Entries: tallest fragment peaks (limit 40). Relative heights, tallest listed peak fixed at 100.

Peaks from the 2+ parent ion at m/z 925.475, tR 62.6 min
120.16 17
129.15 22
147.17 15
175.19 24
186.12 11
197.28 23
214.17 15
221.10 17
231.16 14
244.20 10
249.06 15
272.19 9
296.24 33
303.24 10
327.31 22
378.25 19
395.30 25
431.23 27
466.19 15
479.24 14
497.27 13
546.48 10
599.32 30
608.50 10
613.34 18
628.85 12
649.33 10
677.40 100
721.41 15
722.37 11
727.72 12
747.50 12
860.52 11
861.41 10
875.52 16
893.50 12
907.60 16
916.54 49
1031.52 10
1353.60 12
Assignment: FTFTPPQGVTIDDQRK (99%)
Modifications: none | Share of listed intensity explained: 50% | Bond coverage: 9 of 15 | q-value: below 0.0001 | Neutral mass: 1848.935 Da
Annotation: y1 = 147.17; y2 = 303.24; y3 = 431.23; y4 = 546.48; y7 = 875.52; y9 = 1031.52; y11^2 = 628.85; y12 = 1353.60; y12^2 = 677.40; b2 = 249.06; b4 = 497.27; y1-18 = 129.15; b2-18 = 231.16; b3-18 = 378.25; b4-18 = 479.24; a2 = 221.10; prec-18^2 = 916.54

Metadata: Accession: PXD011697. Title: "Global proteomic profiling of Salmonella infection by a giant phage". The material is from Salmonella phage SPN3US. Sample conditions: material: cells; medium: M9CA medium with glucose. Peptides were produced with trypsin as the protease. Note that the instrument was Orbitrap Fusion Lumos. Fragment masses are of low resolution, good to about 0.5 m/z.